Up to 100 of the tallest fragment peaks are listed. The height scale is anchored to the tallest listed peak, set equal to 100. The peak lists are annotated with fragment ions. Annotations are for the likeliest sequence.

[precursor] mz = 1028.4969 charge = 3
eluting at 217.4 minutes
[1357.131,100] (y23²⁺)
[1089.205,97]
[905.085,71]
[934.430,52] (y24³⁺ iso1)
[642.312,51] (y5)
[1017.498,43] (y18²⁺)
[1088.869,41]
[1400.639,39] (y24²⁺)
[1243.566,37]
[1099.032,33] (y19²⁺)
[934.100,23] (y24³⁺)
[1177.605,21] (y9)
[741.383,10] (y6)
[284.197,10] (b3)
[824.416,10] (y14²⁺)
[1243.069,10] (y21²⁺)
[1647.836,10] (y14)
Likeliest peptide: IAVSPMC[Carbamidomethyl]QYSAIDGLANDWHLVHLGC[Carbamidomethyl]R 90%
Molecular formula: C134H207N39O39S3
Monoisotopic mass: 3082.4576 Da
Intensity explained: 63%
Species: Pseudomonas putida
Measured neutral mass: 3082.469 Da

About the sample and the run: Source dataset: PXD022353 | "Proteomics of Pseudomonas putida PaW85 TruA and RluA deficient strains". Sample from Pseudomonas putida KT2440. Recorded for this sample: strain: PaW85 (KT2440 isogenic); material: whole cells; genotype: wild type; medium: M9 glucose + casamino acids; time: mid-log phase. Proteins were proteolysed with trypsin. Instrument: LTQ Orbitrap XL.